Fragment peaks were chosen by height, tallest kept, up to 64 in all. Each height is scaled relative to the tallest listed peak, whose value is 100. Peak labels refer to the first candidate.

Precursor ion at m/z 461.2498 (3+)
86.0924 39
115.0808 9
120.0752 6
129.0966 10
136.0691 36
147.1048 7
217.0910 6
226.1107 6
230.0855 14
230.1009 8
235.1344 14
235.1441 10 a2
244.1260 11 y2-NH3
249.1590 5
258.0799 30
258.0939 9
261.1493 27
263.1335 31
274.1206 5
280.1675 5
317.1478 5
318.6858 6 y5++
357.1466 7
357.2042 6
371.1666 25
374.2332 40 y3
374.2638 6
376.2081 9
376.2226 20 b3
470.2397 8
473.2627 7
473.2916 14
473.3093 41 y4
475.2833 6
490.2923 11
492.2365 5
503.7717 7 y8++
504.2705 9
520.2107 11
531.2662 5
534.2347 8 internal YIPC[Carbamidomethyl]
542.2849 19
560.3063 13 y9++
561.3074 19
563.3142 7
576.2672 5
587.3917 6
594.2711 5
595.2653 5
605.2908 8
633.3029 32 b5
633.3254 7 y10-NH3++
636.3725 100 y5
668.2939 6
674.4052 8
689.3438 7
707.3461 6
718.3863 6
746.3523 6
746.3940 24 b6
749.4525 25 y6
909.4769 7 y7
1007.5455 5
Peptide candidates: {"VYIPC[Carbamidomethyl]IYVLNK": "99%"}
Mods: carbamidomethylation on C5
Molecular formula: C66H104N14O16S
Theoretical neutral mass: 1380.7475 Da
Precursor mass error: -14.4 ppm
Bonds covered: 7 of 10
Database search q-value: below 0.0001
From protein: Developmentally-regulated GTP-binding protein 1 (DRG1, Q9Y295)
Species: Homo sapiens
Precursor neutral mass: 1380.728 Da
Residues whose order the peaks leave open: V1-Y2, L9-K11

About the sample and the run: Species: Homo sapiens. Sample conditions: strain: induced pluripotent stem cell line 606A1, passage 46; material: cell lysate. Enzyme: trypsin. Instrument of acquisition: TripleTOF 5600.